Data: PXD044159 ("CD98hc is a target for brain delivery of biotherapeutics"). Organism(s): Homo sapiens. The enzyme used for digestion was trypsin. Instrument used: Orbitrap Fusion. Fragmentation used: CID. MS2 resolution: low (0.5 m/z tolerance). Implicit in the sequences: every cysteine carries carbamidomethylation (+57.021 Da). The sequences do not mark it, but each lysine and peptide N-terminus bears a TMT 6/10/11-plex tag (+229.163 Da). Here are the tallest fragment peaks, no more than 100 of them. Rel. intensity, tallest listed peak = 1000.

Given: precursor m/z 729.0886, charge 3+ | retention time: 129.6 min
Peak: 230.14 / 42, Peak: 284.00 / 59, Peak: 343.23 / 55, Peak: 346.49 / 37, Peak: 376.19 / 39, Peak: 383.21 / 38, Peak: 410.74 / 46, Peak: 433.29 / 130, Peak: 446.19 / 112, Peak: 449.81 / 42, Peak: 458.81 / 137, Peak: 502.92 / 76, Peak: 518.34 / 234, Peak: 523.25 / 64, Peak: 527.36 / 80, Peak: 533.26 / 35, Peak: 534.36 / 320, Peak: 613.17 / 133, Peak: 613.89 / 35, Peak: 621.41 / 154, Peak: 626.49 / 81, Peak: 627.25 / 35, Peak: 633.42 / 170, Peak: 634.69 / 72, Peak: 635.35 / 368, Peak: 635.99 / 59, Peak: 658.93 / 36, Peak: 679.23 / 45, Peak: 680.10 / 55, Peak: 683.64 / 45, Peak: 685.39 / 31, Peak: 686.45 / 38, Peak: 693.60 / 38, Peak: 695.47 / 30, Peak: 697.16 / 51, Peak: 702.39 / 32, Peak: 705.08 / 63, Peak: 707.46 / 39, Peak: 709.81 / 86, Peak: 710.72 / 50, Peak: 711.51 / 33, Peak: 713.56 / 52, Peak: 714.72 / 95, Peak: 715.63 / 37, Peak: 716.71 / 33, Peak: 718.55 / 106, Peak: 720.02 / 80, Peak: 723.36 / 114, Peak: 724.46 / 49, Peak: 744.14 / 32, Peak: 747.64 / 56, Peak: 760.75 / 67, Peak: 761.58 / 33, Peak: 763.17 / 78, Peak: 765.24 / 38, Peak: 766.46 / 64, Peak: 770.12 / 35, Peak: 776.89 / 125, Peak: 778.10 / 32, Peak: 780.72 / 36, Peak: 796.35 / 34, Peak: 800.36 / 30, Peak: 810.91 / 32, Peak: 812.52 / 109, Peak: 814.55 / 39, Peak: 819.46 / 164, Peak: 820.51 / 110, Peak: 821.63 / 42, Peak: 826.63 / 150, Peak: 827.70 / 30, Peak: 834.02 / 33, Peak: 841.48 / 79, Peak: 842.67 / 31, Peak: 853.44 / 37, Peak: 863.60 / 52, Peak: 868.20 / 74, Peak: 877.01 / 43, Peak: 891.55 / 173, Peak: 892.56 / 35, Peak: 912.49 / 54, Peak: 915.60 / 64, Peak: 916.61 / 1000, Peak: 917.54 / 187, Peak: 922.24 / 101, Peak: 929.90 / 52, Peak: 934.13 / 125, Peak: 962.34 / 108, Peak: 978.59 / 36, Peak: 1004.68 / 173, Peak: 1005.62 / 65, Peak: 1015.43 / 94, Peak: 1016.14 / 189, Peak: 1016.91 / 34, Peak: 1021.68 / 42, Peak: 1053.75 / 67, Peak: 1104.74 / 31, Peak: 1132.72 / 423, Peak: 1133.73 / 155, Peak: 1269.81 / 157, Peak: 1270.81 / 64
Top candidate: LTTFQALQHPWVTGK
Confidence in the match: near certain, 99%
PTMs: only the fixed ones
Precursor mass error: -1.0 ppm
Intensity explained: 54%
Cleavages seen: 10 of 14
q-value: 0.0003
Organism: Homo sapiens
Precursor neutral mass: 2184.244 Da
Residues whose order the peaks leave open: T2-F4, Q5-A6, G14-K15
Peak labels: y2 at 433.29; y3 at 534.36; y4 at 633.42; y5 at 819.46; y6 at 916.61; y6++ at 458.81; y7 at 1053.75; y11++ at 747.64; y14++ at 922.24; b1 at 343.23; b6 at 891.55; b7 at 1004.68; b8 at 1132.72; b9 at 1269.81; b9++ at 635.35; b11++ at 776.89; b12++ at 826.63; b13++ at 877.01; y7-H2O++ at 518.34; b9-H2O++ at 626.49; y7++ or b3-H2O at 527.36; prec-H2O+++ at 723.36; b6 13C at 892.56; y6 13C at 917.54; b7 13C at 1005.62; b8 13C at 1133.73; b9 13C at 1270.81